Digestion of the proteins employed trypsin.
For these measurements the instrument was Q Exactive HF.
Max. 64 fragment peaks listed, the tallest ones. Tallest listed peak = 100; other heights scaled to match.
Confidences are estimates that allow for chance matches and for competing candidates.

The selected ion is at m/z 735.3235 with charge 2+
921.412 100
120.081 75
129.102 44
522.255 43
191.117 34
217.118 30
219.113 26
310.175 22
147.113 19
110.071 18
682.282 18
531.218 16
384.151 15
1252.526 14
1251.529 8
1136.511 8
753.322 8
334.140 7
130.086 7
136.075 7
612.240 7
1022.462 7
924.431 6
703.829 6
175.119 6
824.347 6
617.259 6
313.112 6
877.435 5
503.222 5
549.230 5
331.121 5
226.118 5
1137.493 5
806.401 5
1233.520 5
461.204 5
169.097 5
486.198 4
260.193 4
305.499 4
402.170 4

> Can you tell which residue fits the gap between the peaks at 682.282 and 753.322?
That is a gap of 71.040, so it matches alanine (A) (residue mass 71.037).

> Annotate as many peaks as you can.
  147.113 y1 +K
  310.175 y2 +Y
  522.255 y4 +PD
  682.282 y5 +C(cam)
  753.322 y6 +A
  921.412 y8 +PA
  461.204 y8^2+
  1022.462 y9 +T
  1136.511 y11 +GG
  1251.529 y12 +D
  219.113 b2 +FA
  334.140 b3 +D
  549.230 b6 +GGT
  129.102 y1-18
  130.086 y1-17
  503.222 y9-17^2+
  1233.520 y12-18
  617.259 y12-18^2+
  531.218 b6-18
  191.117 a2
  169.097 internal PA
  612.240 internal PAAC(cam)PD
  120.081 imm F
  136.075 imm Y

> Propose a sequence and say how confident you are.
FADGGTPAAC(cam)PDYK (confident)